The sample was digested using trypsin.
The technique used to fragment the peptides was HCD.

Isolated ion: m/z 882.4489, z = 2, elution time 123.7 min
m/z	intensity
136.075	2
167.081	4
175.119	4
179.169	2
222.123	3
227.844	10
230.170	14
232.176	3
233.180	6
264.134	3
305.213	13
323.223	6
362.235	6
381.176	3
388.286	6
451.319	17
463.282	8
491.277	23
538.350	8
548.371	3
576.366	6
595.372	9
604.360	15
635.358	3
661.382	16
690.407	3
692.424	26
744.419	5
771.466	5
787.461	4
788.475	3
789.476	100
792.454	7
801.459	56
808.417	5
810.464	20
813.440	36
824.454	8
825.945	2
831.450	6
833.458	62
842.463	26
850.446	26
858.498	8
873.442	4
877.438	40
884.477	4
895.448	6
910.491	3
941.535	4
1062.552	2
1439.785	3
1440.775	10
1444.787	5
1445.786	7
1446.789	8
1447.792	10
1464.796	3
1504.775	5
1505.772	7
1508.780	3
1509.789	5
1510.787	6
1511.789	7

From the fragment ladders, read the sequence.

Precursor m/z = 882.4489, charge = 2+, neutral mass = 1762.883 Da.

y ladder (C-terminus first), start = water + proton (19.018):
y1 451.319: +432.301 = K(+304.21)
y2 538.350: +87.031 = S
y3 595.372: +57.022 = G
y4 692.424: +97.052 = P
y5 789.476: +97.052 = P
Taking the last y ion from MH+ leaves 974.41 = a stretch that the mass alone does not identify

The b series goes from the N-terminus, and its starting value is a proton (1.007):
b1 362.235: +361.228 = G with the terminal +304.21
b2 491.277: +129.042 = E
b3 604.360: +113.083 = L/I
b4 661.382: +57.022 = G
b5 808.417: +147.035 = M(+15.99)

Given the precursor mass, the b ion at 808.417 and the y ion at 789.476 break bonds that are 167.00 apart: S(+79.97)

The matching sequence is (tmtpro)-GELGM(ox)S(ph)PPGSK(tmtpro), which has a calculated mass of 1762.882 Da. Note that the steps do not separate L from I.

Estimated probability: 99%
Annotation:
789.476,y5
833.458,p-H3PO4^2+
877.438,b6-H3PO4
692.424,y4
850.446,p-CH4SO^2+
491.277,b2
451.319,y1
661.382,b4
604.360,b3
305.213,intact tag
595.372,y3
463.282,a2
538.350,y2
858.498,y6-H3PO4
362.235,b1
576.366,a3
771.466,y5-H2O
808.417,b5
744.419,b5-CH4SO
873.442,p-H2O^2+
1062.552,y8-H3PO4